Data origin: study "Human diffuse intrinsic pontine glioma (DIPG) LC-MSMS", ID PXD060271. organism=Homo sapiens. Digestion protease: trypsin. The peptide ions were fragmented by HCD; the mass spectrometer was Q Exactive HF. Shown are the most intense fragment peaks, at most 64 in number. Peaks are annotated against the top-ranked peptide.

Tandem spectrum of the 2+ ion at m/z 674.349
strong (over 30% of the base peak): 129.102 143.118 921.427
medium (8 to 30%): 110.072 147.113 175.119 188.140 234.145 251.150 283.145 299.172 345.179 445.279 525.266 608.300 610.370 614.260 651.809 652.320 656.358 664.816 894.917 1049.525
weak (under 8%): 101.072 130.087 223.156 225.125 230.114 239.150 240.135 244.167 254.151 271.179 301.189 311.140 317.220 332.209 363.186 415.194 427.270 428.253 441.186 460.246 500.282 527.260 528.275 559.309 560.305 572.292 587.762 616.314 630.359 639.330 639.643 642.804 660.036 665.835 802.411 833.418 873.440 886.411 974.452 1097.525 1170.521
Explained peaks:
175.119	y1
608.300	y6
921.427	y9
1049.525	y10
525.266	y10++
299.172	b2
427.270	b3
143.118	a1
271.179	a2
665.835	prec-NH3++
101.072	imm. Q
Top candidate: [Carbamidomethyl]-LQKPTDSTASSR
Posterior probability: 0.35
Observed mass: 1346.683 Da